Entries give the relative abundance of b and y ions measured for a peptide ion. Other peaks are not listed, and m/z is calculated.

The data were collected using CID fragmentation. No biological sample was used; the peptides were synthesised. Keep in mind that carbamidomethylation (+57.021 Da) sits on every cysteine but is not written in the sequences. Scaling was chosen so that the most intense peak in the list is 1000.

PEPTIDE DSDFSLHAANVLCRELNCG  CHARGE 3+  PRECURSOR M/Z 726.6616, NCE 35
236.070|46[y2+] 318.093|13[b3+] 350.113|105[y3+] 437.190|8[b8++] 454.689|19[y7++] 463.197|33[y4+] 465.162|13[b4+] 511.231|41[y8++] 529.731|46[b10++] 552.194|21[b5+]
560.766|22[y9++] 579.265|183[b11++] 592.240|47[y5+] 635.807|145[b12++] 665.278|34[b6+] 688.824|279[y12++] 748.341|40[y6+] 757.354|11[y13++] 793.873|142[b14++] 802.337|13[b7+]
813.896|20[y14++] 857.412|41[y15++] 858.394|194[b15++] 873.374|16[b8+] 908.371|125[y7+] 914.936|1000[b16++] 930.946|25[y16++] 944.411|29[b9+] 971.957|776[b17++] 988.459|38[y17++]
1021.455|60[y8+] 1031.975|9[y18++] 1051.973|10[b18++] 1058.454|25[b10+] 1120.524|10[y9+] 1157.522|37[b11+] 1234.567|3[y10+] 1270.606|8[b12+] 1305.604|3[y11+] 1430.637|1[b13+]

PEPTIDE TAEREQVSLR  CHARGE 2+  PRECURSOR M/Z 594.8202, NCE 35
173.092|40[b2+] 175.119|115[y1+] 288.203|53[y2+] 294.143|4[b5++] 302.135|23[b3+] 358.172|95[b6++] 366.206|3[y6++] 375.235|239[y3+] 444.257|1000[y7++] 451.222|16[b8++]
458.236|135[b4+] 474.303|150[y4+] 507.764|6[b9++] 508.778|118[y8++] 544.296|119[y9++] 587.278|184[b5+] 602.362|241[y5+] 715.337|125[b6+] 731.405|370[y6+] 814.405|285[b7+]
887.506|16[y7+] 901.437|206[b8+] 1014.521|448[b9+] 1016.548|12[y8+]

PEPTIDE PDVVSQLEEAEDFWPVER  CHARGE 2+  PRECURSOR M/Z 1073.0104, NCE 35
304.162|7[y2+] 312.155|31[b3+] 403.230|14[y3+] 411.224|71[b4+] 498.256|30[b5+] 500.283|1000[y4+] 626.314|56[b6+] 639.293|8[y10++] 686.362|466[y5+] 739.398|96[b7+]
760.357|10[y12++] 824.386|10[y13++] 833.430|280[y6+] 868.441|88[b8+] 917.436|5[y15++] 948.457|254[y7+] 997.484|103[b9+] 1024.484|18[y17++] 1068.521|1[b10+] 1077.500|6[y8+]
1148.537|186[y9+] 1197.563|85[b11+] 1277.580|159[y10+] 1312.590|100[b12+] 1406.622|162[y11+] 1459.659|106[b13+] 1519.706|75[y12+] 1645.738|121[b14+] 1647.765|437[y13+] 1734.797|47[y14+]
1742.791|2[b15+] 1833.865|5[y15+] 1841.859|4[b16+] 1932.934|1[y16+] 1970.902|4[b17+]

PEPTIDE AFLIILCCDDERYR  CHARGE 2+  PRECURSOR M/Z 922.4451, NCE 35
332.197|452[b3+] 338.182|141[y2+] 445.281|462[b4+] 494.283|334[y3+] 507.209|6[y7++] 558.365|376[b5+] 587.224|77[y8++] 623.326|1000[y4+] 643.766|78[y9++] 671.449|170[b6+]
700.308|143[y10++] 738.353|613[y5+] 753.858|3[b12++] 756.850|62[y11++] 813.392|72[y12++] 831.480|115[b7+] 835.389|65[b13++] 853.380|63[y6+] 886.927|44[y13++] 991.510|58[b8+]
1013.411|45[y7+] 1106.537|93[b9+] 1173.441|64[y8+] 1221.564|136[b10+] 1286.525|71[y9+] 1350.607|37[b11+] 1399.609|49[y10+] 1506.708|75[b12+] 1512.693|15[y11+] 1625.777|6[y12+]
1669.771|96[b13+]

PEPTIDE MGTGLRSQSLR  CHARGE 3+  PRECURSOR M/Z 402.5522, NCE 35
175.119|193[y1+] 188.121|2[y3++] 189.069|68[b2+] 288.203|6[y2+] 290.117|40[b3+] 295.666|5[y5++] 308.665|5[b6++] 347.138|9[b4+] 352.181|5[b7++] 373.717|54[y6++]
375.235|48[y3+] 416.211|5[b8++] 430.259|49[y7++] 458.770|328[y8++] 459.727|203[b9++] 503.294|15[y4+] 509.294|511[y9++] 516.269|3[b10++] 537.804|1000[y10++] 590.326|8[y5+]
616.324|2[b6+] 703.356|1[b7+] 918.446|1[b9+]

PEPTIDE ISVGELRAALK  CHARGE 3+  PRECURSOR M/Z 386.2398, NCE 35
130.602|30[y2++] 147.113|51[y1+] 166.121|3[y3++] 201.123|1000[b2+] 201.639|1000[y4++] 260.197|24[y2+] 279.690|9[y5++] 300.192|76[b3+] 331.234|9[y3+] 336.232|989[y6++]
357.213|31[b4+] 378.224|34[b7++] 400.753|59[y7++] 402.271|19[y4+] 429.264|27[y8++] 449.261|108[b9++] 486.256|110[b5+] 505.803|41[b10++] 522.314|236[y10++] 558.372|20[y5+]
599.340|18[b6+] 671.456|19[y6+] 800.499|2[y7+] 826.478|2[b8+] 857.520|9[y8+] 897.515|36[b9+]

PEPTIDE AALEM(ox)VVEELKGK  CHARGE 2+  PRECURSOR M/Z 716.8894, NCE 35
204.134|71[y2+] 256.166|72[b3+] 332.229|203[y3+] 352.203|2[y6++] 385.208|95[b4+] 445.313|259[y4+] 451.271|6[y8++] 524.789|106[y9++] 532.244|118[b5+] 574.356|447[y5+]
589.310|263[y10++] 615.326|27[b11++] 631.312|307[b6+] 645.852|1000[y11++] 681.371|179[y12++] 703.398|614[y6+] 730.380|178[b7+] 802.467|843[y7+] 859.423|173[b8+] 901.535|533[y8+]
988.466|355[b9+] 1048.571|524[y9+] 1101.550|454[b10+] 1177.613|255[y10+] 1229.645|100[b11+] 1286.666|64[b12+] 1290.697|53[y11+]

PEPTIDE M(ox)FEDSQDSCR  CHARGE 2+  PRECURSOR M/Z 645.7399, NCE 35
295.111|421[b2+] 335.150|141[y2+] 422.182|434[y3+] 424.154|524[b3+] 537.209|761[y4+] 539.181|455[b4+] 572.222|235[y9++] 626.213|348[b5+] 665.267|199[y5+] 752.299|770[y6+]
754.271|205[b6+] 867.326|1000[y7+] 869.298|438[b7+] 956.330|85[b8+] 996.369|738[y8+] 1116.361|27[b9+] 1143.437|124[y9+]

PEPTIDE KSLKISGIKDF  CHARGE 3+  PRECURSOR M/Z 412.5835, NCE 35
165.113|1[b3++] 166.086|54[y1+] 216.134|2[b2+] 229.160|1[b4++] 261.650|5[y4++] 281.113|41[y2+] 285.702|27[b5++] 290.160|1[y5++] 329.218|24[b3+] 333.676|50[y6++]
357.729|64[b7++] 390.219|60[y7++] 409.208|3[y3+] 414.271|3[b8++] 454.266|42[y8++] 457.313|60[b4+] 478.319|42[b9++] 510.808|73[y9++] 522.292|26[y4+] 535.832|185[b10++]
554.324|1000[y10++] 570.397|12[b5+] 579.314|145[y5+] 657.429|2[b6+] 666.346|139[y6+] 714.451|2[b7+] 779.430|29[y7+] 827.535|21[b8+] 907.525|6[y8+]

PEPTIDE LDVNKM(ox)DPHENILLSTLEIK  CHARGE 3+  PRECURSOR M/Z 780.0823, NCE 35
229.118|1[b2+] 260.197|10[y2+] 328.187|2[b3+] 345.705|1[y6++] 359.184|1[b6++] 389.239|3[y3+] 402.247|1[y7++] 442.230|2[b4+] 465.223|1[b8++] 502.324|4[y4+]
515.331|1[y9++] 533.753|7[b9++] 570.325|10[b5+] 572.353|2[y10++] 598.274|14[b10++] 603.371|7[y5+] 636.874|2[y11++] 655.296|10[b11++] 690.403|25[y6+] 705.404|23[y12++]
711.838|37[b12++] 717.360|8[b6+] 753.930|1000[y13++] 768.380|61[b13++] 803.487|25[y7+] 811.443|4[y14++] 824.922|15[b14++] 832.387|473[b7+] 868.438|6[b15++] 884.961|6[y15++]
916.571|42[y8+] 918.962|8[b16++] 929.440|8[b8+] 949.009|7[y16++] 975.504|4[b17++] 1006.030|9[y17++] 1029.655|7[y9+] 1040.025|41[b18++] 1055.564|10[y18++] 1066.499|3[b9+]
1113.078|1[y19++] 1143.698|15[y10+] 1272.741|25[y11+] 1309.584|1[b11+] 1506.853|1[y13+]

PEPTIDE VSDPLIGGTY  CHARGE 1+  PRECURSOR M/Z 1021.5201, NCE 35
302.135|3[b3+] 340.150|6[y3+] 397.172|14[y4+] 399.187|4[b4+] 510.256|142[y5+] 512.271|86[b5+] 623.340|13[y6+] 625.356|1000[b6+] 682.377|337[b7+] 720.393|681[y7+]
739.398|345[b8+] 835.420|163[y8+] 840.446|859[b9+] 922.452|12[y9+]